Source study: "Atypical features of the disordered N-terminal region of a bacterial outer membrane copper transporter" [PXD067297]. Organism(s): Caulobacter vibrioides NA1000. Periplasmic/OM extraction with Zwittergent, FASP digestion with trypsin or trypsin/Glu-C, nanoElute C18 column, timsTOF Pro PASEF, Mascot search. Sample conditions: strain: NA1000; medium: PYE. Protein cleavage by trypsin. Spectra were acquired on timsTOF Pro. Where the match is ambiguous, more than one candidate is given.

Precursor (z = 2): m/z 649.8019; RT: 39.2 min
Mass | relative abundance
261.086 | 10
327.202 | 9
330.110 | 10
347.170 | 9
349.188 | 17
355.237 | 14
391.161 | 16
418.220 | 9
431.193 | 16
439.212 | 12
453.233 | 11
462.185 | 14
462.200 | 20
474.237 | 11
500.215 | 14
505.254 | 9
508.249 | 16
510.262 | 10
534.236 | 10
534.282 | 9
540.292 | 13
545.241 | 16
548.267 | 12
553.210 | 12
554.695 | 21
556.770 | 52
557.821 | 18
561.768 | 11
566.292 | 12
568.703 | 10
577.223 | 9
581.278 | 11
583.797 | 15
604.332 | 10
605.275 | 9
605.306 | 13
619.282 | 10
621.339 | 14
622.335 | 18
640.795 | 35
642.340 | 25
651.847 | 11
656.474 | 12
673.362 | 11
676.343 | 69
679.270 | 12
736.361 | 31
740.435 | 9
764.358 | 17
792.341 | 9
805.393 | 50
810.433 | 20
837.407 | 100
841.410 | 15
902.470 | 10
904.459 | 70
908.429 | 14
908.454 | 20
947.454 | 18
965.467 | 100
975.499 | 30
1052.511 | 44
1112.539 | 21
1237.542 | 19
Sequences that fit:
1. ADFGATDLDAFR (0.99)
Modified residues: none
Monoisotopic mass: 1297.5939 Da
Error: -3.6 ppm
Matched intensity: 38%
Backbone bonds with an ion: 7 of 11
Species: Caulobacter vibrioides
Precursor neutral mass: 1297.589 Da
Order not fixed by the main ion series: A1-D2, D9-R12
Annotated peaks: 837.407 (y7), 965.467 (y9), 556.770 (y10++), 640.795 (precursor-H2O++), 736.361 (y6), 1112.539 (y10), 908.454 (y8), 462.200 (b5), 947.454 (y9-H2O), 508.249 (y4), 545.241 (b6-H2O), 391.161 (b4), 621.339 (y5), 548.267 (y10-NH3++), 474.237 (y9-H2O++), 605.275 (y11-H2O++)